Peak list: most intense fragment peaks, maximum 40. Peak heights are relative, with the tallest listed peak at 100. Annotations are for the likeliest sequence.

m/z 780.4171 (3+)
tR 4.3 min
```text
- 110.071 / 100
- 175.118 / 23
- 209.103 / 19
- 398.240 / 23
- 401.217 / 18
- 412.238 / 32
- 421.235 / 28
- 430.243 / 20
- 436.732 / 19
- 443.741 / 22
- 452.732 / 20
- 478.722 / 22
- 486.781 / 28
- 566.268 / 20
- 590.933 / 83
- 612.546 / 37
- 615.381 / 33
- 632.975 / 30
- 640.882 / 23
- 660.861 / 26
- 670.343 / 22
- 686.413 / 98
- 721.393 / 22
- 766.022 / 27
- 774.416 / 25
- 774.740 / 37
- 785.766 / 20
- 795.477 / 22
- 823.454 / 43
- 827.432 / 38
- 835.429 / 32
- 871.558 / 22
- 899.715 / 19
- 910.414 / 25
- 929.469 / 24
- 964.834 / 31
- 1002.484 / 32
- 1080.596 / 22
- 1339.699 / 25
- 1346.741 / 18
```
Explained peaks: 175.118 y1 +R; 823.454 y8; 412.238 y8++; 1080.596 y11 +IGS; 1339.699 y13 +C[+57.0215]V; 670.343 y13++; 827.432 b12++; 615.381 b3-CH4SO; 686.413 b4-CH4SO; 774.416 p-H2O+++; 774.740 p-NH3+++; 110.071 imm H
Candidates:
1. [+304.2071]-INM[+15.9949]AHLC[+57.0215]VIGSHAVNGVAR (strong, 90%)
Modified residues: a TMTpro tag on the N-terminus, oxidation on M3 and carbamidomethylation on C7
Error: -1.2 ppm
Intensity explained: 40%
Observed mass: 2338.229 Da
Order not shown by the fragments: I1-L6, C7-V8, I9-S11, A13-A18

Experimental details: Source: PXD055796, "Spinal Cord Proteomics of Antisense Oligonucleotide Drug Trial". The sample material stems from Homo sapiens. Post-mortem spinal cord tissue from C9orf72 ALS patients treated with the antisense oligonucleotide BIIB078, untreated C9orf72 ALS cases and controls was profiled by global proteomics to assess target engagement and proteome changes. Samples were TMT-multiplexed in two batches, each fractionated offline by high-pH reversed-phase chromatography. The sample: run type: fraction series; material: spinal cord tissue; extract: high-pH reversed-phase peptide fraction; fraction: 28. The digestion used trypsin. Acquired on Orbitrap Astral with HCD.